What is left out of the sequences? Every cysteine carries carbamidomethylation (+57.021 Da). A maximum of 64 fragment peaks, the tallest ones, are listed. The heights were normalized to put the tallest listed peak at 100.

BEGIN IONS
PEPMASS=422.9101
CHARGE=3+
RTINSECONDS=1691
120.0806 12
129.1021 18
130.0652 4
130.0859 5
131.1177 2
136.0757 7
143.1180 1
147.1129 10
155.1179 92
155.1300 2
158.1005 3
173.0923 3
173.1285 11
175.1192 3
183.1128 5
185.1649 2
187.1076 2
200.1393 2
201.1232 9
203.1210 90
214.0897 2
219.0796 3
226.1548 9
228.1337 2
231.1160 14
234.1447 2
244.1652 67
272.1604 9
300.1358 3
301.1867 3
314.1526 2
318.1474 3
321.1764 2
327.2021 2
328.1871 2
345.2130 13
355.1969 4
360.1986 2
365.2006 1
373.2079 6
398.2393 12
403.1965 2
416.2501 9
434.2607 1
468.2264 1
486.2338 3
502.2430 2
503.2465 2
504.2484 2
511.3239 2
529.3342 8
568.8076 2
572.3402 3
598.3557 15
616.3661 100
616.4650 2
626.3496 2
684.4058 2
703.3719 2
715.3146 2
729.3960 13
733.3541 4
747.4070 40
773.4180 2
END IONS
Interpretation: IQVNQHLLSSK
Est. probability: 90%
Runners-up: -
Chemical formula: C55H95N17O17
Monoisotopic mass: 1265.7092 Da
Precursor error: -0.6 ppm
Bond coverage: 5 of 10
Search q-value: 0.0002
Observed mass: 1265.708 Da
Stretches of unproven order: I1-Q5, H6-L7
Fragment assignments: {"147.1129": "y1", "234.1447": "y2", "321.1764": "y3", "434.2607": "y4", "684.4058": "y6", "129.1021": "y1-H2O", "130.0859": "y1-NH3", "416.2501": "y4-H2O", "529.3342": "y5-H2O", "568.8076": "y10-NH3^2"}
Probable second peptide in the scan: VMSIATPK, charge 2, m/z 423.74; its peaks: b2 231.1160, y2 244.1652, b3 318.1474, y3 345.2130, y6 616.3661, y7 747.4070

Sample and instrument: The sample: organism: Metallosphaera javensis; material: whole cells; treatment: none (host monoculture). Enzymatic digestion was performed using trypsin. The measurements used Orbitrap Exploris 480 as the mass spectrometer and HCD for fragmentation.